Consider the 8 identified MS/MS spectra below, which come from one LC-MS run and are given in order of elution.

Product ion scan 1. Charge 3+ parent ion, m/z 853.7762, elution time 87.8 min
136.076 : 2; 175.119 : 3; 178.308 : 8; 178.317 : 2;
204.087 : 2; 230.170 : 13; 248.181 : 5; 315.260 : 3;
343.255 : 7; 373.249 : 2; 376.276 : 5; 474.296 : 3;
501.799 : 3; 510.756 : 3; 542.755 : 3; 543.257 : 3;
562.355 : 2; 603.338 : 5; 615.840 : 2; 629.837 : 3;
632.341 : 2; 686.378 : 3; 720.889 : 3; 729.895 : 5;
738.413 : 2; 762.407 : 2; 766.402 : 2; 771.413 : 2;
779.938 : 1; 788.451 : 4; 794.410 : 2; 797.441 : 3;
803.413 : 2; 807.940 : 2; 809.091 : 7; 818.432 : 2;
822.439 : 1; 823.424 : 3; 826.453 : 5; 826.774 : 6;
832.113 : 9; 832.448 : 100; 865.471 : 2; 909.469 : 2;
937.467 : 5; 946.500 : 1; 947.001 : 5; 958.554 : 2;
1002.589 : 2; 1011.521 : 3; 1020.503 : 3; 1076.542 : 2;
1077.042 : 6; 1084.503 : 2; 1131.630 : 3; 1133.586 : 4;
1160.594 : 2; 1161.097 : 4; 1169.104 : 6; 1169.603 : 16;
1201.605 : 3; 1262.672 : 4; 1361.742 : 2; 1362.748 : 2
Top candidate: (tmt)-LMEYGNM(ox)LVMEQENVK(tmt)R with an M+1 precursor (prob. 0.99)
Peak labels:
- 136.076: immonium Y
- 175.119: y(1)
- 230.170: whole tag
- 315.260: a(1)
- 343.255: b(1)
- 373.249: y(4)++
- 474.296: b(2)
- 501.799: y(6)++
- 603.338: b(3)
- 766.402: b(4)
- 823.424: b(5)
- 832.113: p-CH4SO+++
- 832.448: p-CH4SO+++ iso1
- 909.469: a(6)
- 937.467: b(6)
- 1002.589: y(6)
- 1020.503: b(7)-CH4SO
- 1084.503: b(7)
- 1131.630: y(7)
- 1133.586: b(8)-CH4SO
- 1262.672: y(8)
- 1361.742: y(9)
- 1362.748: y(9) iso1

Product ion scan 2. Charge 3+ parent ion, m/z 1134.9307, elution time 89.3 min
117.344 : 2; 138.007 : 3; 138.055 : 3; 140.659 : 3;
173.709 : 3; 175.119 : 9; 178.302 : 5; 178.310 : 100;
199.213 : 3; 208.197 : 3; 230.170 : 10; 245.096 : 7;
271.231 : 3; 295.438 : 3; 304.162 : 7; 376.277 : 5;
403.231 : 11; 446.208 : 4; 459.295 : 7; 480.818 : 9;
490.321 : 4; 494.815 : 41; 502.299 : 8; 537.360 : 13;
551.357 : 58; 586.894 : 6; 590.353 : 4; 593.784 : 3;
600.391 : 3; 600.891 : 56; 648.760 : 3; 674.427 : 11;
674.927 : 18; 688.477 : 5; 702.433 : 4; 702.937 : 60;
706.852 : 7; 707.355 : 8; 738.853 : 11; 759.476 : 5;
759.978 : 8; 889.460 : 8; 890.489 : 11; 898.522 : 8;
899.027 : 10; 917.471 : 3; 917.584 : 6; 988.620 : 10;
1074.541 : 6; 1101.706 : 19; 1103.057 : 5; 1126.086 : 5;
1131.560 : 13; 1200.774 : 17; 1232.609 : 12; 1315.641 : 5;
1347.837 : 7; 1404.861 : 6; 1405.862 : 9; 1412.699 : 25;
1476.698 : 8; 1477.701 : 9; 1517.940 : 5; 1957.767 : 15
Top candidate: (tmt)-K(tmt)TTQALVFGIYDEPM(ox)TGGQC(cam)NLVVER with an M+2 precursor (prob. 0.98)
Peak labels:
- 175.119: y(1)
- 230.170: whole tag
- 245.096: PM(ox) internal
- 304.162: y(2)
- 403.231: y(3)
- 459.295: b(4)++
- 494.815: b(5)++
- 502.299: y(4)
- 551.357: b(6)++
- 600.891: b(7)++
- 674.427: b(8)++
- 674.927: b(8)++ iso1
- 688.477: b(2)
- 702.937: b(9)++
- 706.852: y(13)-CH4SO++
- 707.355: y(13)-CH4SO++ iso1
- 738.853: y(13)++
- 759.476: b(10)++
- 759.978: b(10)++ iso1
- 889.460: y(7)
- 898.522: b(12)++
- 899.027: b(12)++ iso1
- 917.584: b(4)
- 988.620: b(5)
- 1074.541: y(9)
- 1101.706: b(6)
- 1131.560: y(10)
- 1200.774: b(7)
- 1232.609: y(11)
- 1315.641: y(12)-CH4SO
- 1347.837: b(8)
- 1404.861: b(9)
- 1405.862: b(9) iso1
- 1412.699: y(13)-CH4SO
- 1476.698: y(13)
- 1477.701: y(13) iso1
- 1517.940: b(10)

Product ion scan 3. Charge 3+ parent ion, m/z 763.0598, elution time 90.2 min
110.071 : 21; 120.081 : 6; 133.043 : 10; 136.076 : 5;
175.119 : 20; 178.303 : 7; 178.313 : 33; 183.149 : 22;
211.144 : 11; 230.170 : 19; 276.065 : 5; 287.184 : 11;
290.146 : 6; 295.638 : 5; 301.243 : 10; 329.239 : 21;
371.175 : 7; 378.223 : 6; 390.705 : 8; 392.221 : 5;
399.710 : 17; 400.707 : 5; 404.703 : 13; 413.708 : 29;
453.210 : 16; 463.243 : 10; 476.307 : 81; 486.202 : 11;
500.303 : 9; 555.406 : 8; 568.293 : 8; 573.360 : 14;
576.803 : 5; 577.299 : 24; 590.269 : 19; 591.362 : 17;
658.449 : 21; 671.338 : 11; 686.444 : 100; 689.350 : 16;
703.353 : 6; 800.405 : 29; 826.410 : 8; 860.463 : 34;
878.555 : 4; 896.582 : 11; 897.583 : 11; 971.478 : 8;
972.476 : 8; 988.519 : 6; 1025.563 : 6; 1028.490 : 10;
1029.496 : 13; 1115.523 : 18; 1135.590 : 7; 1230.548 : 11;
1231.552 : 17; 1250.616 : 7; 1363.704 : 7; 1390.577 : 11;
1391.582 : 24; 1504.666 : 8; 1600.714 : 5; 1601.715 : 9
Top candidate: (tmt)-VFPIPLC(cam)DSGGNPLHYDR with an M+1 precursor (prob. 0.99)
Peak labels:
- 110.071: immonium H
- 120.081: immonium F
- 133.043: immonium C(cam)
- 136.076: immonium Y
- 175.119: y(1)
- 183.149: PI-CO internal
- 211.144: PI internal
- 230.170: whole tag
- 276.065: C(cam)D internal
- 290.146: y(2)
- 295.638: y(4)++
- 301.243: a(1)
- 329.239: b(1)
- 371.175: PLC(cam) internal
- 400.707: y(6)++
- 453.210: y(3)
- 476.307: b(2)
- 486.202: PLC(cam)D internal
- 573.360: b(3)
- 590.269: y(4)
- 658.449: a(4)
- 686.444: b(4)
- 703.353: y(5)
- 800.405: y(6)
- 896.582: b(6)
- 897.583: b(6) iso1
- 971.478: y(8)
- 972.476: y(8) iso1
- 1028.490: y(9)
- 1029.496: y(9) iso1
- 1115.523: y(10)
- 1230.548: y(11)
- 1231.552: y(11) iso1
- 1390.577: y(12)
- 1391.582: y(12) iso1
- 1600.714: y(14)
- 1601.715: y(14) iso1

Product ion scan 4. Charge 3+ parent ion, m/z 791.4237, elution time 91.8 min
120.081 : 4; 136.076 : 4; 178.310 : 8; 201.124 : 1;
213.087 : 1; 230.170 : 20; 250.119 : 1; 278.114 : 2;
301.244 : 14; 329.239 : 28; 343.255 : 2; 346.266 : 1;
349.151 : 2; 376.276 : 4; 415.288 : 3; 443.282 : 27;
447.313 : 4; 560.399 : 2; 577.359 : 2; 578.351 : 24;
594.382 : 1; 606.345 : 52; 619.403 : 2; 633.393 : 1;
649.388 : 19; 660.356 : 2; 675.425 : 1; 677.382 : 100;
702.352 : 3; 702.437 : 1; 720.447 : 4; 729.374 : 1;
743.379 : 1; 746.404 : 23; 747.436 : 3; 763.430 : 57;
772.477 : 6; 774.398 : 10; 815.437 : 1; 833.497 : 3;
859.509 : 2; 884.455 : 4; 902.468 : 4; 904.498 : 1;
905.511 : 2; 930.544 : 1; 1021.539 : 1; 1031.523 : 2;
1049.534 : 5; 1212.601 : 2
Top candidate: (tmt)-LEDDLSFYQTASPDIAK(tmt) with an M+1 precursor (prob. 0.90)
Peak labels:
- 120.081: immonium F
- 136.076: immonium Y
- 230.170: whole tag
- 343.255: b(1)
- 376.276: y(1)
- 447.313: y(2)
- 560.399: y(3)
- 675.425: y(4)
- 702.352: b(4)
- 772.477: y(5)
- 815.437: b(5)
- 859.509: y(6)
- 884.455: b(6)-H2O
- 902.468: b(6)
- 930.544: y(7)
- 1021.539: a(7)
- 1031.523: b(7)-H2O
- 1049.534: b(7)
- 1212.601: b(8)

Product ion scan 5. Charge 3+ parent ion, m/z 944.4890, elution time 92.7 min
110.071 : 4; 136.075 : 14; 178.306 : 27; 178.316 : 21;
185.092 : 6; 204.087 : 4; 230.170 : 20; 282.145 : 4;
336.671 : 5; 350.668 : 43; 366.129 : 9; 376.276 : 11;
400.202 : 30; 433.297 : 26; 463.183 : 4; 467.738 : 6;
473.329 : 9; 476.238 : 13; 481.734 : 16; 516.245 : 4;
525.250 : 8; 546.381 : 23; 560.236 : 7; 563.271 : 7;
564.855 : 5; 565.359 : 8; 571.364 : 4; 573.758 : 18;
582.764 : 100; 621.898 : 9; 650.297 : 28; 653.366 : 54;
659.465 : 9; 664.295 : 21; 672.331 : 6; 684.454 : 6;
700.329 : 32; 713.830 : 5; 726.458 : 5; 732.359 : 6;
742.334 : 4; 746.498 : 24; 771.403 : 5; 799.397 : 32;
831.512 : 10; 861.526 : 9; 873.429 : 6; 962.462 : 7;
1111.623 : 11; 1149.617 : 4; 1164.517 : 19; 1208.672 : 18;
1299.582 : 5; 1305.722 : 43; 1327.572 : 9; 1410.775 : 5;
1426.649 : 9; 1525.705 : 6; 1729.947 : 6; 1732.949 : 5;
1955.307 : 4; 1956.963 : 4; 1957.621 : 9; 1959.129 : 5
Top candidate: (tmt)-MDSHVYSDYVVPPSYDSLLGK(tmt) with an M+1 precursor (prob. 0.99)
Peak labels:
- 110.071: immonium H
- 136.075: immonium Y
- 185.092: PS internal
- 230.170: whole tag
- 282.145: PPS internal
- 350.668: b(4)++
- 366.129: YSD internal
- 376.276: y(1)
- 400.202: b(5)++
- 433.297: y(2)
- 463.183: PSYD internal
- 476.238: b(2)
- 481.734: b(6)++
- 516.245: b(7)-H2O++
- 525.250: b(7)++
- 546.381: y(3)
- 560.236: PPSYD internal
- 563.271: b(3)
- 573.758: b(8)-H2O++
- 582.764: b(8)++
- 653.366: y(10)++
- 659.465: y(4)
- 664.295: b(9)++
- 672.331: a(4)
- 700.329: b(4)
- 713.830: b(10)++
- 746.498: y(5)
- 771.403: a(5)
- 799.397: b(5)
- 861.526: y(6)
- 962.462: b(6)
- 1111.623: y(8)
- 1164.517: b(8)
- 1208.672: y(9)
- 1299.582: a(9)
- 1305.722: y(10)
- 1327.572: b(9)
- 1426.649: b(10)

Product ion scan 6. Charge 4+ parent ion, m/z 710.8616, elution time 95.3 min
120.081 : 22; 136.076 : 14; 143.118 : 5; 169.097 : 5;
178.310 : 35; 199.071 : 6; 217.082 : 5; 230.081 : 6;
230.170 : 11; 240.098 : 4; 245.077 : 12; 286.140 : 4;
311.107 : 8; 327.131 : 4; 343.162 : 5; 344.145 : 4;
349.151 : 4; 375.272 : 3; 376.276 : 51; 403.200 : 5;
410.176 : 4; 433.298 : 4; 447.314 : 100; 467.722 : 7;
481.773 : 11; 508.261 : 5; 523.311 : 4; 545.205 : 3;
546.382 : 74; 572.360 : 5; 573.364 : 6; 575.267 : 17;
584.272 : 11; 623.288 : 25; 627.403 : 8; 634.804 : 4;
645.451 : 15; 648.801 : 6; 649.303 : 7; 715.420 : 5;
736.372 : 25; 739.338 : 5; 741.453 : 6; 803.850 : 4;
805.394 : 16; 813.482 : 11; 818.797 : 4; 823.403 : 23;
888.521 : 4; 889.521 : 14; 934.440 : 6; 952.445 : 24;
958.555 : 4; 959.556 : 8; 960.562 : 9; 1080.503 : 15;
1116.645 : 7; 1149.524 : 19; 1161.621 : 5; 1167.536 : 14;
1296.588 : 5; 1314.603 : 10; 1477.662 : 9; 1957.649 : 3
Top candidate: (tmt)-YDDLSEQSFYM(ox)VGGIDEVVAK(tmt) with an M+1 precursor (prob. 0.99)
Peak labels:
- 120.081: immonium F
- 136.076: immonium Y
- 199.071: SE-H2O internal
- 217.082: SE internal
- 230.170: whole tag
- 245.077: DE internal
- 286.140: GID internal
- 311.107: YM(ox) internal
- 343.162: GGID internal
- 344.145: DDL internal
- 376.276: y(1)
- 410.176: YM(ox)V internal
- 447.314: y(2)
- 508.261: b(2)
- 545.205: SFYM(ox) internal
- 546.382: y(3)
- 623.288: b(3)
- 645.451: y(4)
- 736.372: b(4)
- 805.394: b(5)-H2O
- 823.403: b(5)
- 889.521: y(6)
- 934.440: b(6)-H2O
- 952.445: b(6)
- 1080.503: b(7)
- 1116.645: y(9)
- 1149.524: b(8)-H2O
- 1167.536: b(8)
- 1296.588: b(9)-H2O
- 1314.603: b(9)
- 1477.662: b(10)

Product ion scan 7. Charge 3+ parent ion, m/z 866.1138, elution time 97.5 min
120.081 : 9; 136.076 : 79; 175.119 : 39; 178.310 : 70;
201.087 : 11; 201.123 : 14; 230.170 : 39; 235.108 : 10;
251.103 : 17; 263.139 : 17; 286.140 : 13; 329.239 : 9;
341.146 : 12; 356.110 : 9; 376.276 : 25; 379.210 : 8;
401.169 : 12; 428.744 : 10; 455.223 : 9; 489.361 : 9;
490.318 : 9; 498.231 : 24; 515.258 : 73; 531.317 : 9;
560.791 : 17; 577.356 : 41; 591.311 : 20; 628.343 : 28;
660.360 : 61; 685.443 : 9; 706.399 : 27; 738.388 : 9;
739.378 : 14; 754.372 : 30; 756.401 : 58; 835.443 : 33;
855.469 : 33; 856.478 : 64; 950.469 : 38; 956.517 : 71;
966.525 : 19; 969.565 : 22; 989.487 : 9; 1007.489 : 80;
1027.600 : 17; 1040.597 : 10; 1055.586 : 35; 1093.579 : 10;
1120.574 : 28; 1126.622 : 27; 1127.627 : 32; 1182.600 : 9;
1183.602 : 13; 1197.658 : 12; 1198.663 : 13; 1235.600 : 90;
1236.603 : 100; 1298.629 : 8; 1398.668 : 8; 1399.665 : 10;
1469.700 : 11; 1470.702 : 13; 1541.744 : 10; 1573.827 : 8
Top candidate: (tmt)-VMAEPVLAEEDSEVLYSETVR with an M+1 precursor (prob. 0.99)
Peak labels:
- 136.076: immonium Y
- 175.119: y(1)
- 230.170: whole tag
- 329.239: b(1)
- 531.317: b(3)
- 591.311: y(5)
- 660.360: b(4)
- 754.372: y(6)
- 856.478: b(6)
- 966.525: y(8)
- 969.565: b(7)
- 1040.597: b(8)
- 1182.600: y(10)
- 1183.602: y(10) iso1

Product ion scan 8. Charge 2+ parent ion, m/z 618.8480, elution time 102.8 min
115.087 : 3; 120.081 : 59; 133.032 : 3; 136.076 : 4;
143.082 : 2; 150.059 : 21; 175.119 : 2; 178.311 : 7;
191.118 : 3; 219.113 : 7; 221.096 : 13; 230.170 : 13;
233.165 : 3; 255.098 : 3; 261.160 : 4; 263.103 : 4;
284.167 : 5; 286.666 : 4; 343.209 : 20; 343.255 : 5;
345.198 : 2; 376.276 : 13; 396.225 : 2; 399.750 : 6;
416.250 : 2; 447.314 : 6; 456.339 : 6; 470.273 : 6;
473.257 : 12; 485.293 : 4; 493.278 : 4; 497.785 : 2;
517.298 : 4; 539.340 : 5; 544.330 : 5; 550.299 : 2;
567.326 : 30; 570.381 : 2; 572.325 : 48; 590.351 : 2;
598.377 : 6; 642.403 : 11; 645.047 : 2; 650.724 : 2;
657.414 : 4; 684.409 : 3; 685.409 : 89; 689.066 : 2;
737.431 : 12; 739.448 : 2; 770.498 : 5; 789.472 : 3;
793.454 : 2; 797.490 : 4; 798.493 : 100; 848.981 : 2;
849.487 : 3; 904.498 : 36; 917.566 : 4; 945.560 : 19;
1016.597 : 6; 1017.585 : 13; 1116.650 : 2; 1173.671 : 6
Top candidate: (tmt)-DQVLLFAAM (prob. 0.99)
Peak labels:
- 115.087: AA-CO internal
- 120.081: immonium F
- 143.082: AA internal
- 150.059: y(1)
- 191.118: FA-CO internal
- 219.113: FA internal
- 221.096: y(2)
- 230.170: whole tag
- 233.165: LF-CO internal
- 261.160: LF internal
- 345.198: b(1)
- 473.257: b(2)
- 544.330: a(3)
- 572.325: b(3)
- 657.414: a(4)
- 685.409: b(4)
- 770.498: a(5)
- 798.493: b(5)
- 917.566: a(6)
- 945.560: b(6)
- 1016.597: b(7)

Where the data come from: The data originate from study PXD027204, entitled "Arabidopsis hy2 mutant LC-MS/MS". organism=Arabidopsis thaliana. Recorded for this sample: strain: Col-4; material: seedlings; genotype: wild type; medium: half-strength Murashige and Skoog, 1% sucrose, agar; fraction: 5. Cleaved with trypsin. MS/MS on Orbitrap Fusion Lumos, fragmentation by HCD.